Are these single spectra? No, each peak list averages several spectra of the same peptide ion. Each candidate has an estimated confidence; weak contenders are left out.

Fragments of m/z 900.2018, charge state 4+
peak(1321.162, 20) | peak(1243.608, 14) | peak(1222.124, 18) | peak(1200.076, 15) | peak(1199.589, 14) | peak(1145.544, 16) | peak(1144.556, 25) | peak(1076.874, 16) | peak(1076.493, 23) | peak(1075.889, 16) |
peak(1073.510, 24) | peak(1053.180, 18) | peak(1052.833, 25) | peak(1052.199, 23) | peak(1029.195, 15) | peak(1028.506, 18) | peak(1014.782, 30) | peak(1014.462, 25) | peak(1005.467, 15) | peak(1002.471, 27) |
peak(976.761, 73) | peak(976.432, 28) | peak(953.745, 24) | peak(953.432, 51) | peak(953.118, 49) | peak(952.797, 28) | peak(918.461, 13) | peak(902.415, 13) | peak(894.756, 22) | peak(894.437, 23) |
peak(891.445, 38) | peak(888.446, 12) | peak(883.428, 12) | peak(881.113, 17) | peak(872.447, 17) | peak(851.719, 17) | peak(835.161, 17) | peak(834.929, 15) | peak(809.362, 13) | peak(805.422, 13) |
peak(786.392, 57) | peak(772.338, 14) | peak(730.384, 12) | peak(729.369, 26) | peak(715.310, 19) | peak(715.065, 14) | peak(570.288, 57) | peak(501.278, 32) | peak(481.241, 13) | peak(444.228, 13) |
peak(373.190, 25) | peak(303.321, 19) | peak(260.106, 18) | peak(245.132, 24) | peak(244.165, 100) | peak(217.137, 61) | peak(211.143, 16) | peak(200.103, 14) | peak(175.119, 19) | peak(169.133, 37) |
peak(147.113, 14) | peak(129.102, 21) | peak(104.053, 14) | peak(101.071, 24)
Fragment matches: 147.113 = y1, 244.165 = y2, 570.288 = y5, 772.338 = y7, 1321.162 = y25++, 881.113 = y25+++, 952.797 = y27+++, 1028.506 = y29+++, 1052.199 = y30+++, 245.132 = b2, 373.190 = b3, 444.228 = b4, 129.102 = y1-H2O, 217.137 = a2, 101.071 = immonium Q, 104.053 = immonium M, 953.118 = y27+++ iso1
Assignment: IMQAANISQPDADKLLAASRGEFVEGISDPNDPK
Conf.: 0.90
Modified residues: none
Calculated mass: 3596.7781 Da
Cleavages seen: 10 of 33
Order not fixed by the main ion series: I1-M2, N6-I7, S8-Q9, P10-I27, S28-D29, P30-D32

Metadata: The sample under study is from Escherichia coli. Peptides were fragmented with HCD.